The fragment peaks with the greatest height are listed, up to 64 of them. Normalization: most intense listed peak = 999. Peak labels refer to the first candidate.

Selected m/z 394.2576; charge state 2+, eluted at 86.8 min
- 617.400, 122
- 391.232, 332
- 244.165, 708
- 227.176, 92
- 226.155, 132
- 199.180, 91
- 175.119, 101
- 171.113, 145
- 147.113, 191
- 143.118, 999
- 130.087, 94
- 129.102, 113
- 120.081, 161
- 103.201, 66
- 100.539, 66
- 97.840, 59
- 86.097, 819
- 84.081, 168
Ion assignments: 147.113 [y1 +K], 244.165 [y2 +P], 391.232 [y3 +F], 617.400 [y5 +LI], 171.113 [b2 +GI], 129.102 [y1-H2O], 130.087 [y1-NH3], 226.155 [y2-H2O], 143.118 [a2], 199.180 [IL-CO internal], 227.176 [IL internal], 84.081 [immonium K-NH3], 86.097 [immonium L/I], 120.081 [immonium F]
Match: GILIFPK, 98%
Modified residues: none
Calculated mass: 786.5004 Da
Precursor error: +0.4 ppm
Explained intensity: 93%
Bonds covered: 4 of 6
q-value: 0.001
Protein: Lipoprotein (Rmet_3083, Q1LIS1)
Location: 107-113
Precursor neutral mass: 786.501 Da
Stretches of unproven order: G1-I2

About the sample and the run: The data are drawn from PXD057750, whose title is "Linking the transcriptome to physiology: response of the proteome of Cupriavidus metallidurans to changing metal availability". Origin (species): Cupriavidus metallidurans CH34. Cupriavidus metallidurans CH34 and its plasmid-free derivative AE104 were challenged with a toxic metal mix or starved of metals with EDTA and compared with untreated controls. Label-free bottom-up proteomics measured the proteome changes after 3 hours (1.5 cell duplications), in soluble and membrane fractions. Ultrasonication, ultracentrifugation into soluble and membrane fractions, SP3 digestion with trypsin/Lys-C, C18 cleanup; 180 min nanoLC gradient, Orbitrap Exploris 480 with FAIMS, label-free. The sample: medium: Tris-buffered mineral salt medium with sodium gluconate. Digestion was done with trypsin. Run on Orbitrap Exploris 480, fragmented with HCD.